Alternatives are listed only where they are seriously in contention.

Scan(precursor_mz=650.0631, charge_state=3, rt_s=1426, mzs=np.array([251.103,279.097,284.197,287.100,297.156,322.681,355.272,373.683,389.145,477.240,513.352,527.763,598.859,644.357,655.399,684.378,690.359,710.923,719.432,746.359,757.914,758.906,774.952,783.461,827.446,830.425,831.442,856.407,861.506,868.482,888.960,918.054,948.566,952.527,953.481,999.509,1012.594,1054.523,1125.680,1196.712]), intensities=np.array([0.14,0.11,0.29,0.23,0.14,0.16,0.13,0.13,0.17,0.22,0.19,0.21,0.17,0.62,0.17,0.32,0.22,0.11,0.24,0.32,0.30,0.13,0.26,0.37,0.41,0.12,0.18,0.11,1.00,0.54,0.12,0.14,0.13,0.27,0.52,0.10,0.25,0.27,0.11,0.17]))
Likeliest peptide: ILGVQQIAIGGADKAPLRK
Chance of being right: 99%
Modified residues: none
Monoisotopic mass: 1947.1629 Da
Precursor mass error: +2.3 ppm
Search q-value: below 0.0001
Precursor neutral mass: 1947.167 Da
Stretches of unproven order: G10-A15, P16-K19
Fragment assignments:
284.197	b3
513.352	y4
598.859	y12^2
655.399	y13^2
710.923	y14-NH3^2
719.432	y14^2
774.952	y15-NH3^2
783.461	y15^2
861.506	y17^2
918.054	y18^2
1012.594	y10
1125.680	y11
1196.712	y12

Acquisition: Sampled organism(s): Myxococcus xanthus. Experimental condition: material: cells; treatment: biotin 100 µM and cephalexin 35 µg/ml; time: 4 h; medium: 1% CTT liquid medium; extract: streptavidin enrichment of biotinylated proteins, on-bead tryptic digest. Peptides were produced with trypsin as the protease. Fragmentation by HCD; spectra measured on Orbitrap Exploris 480.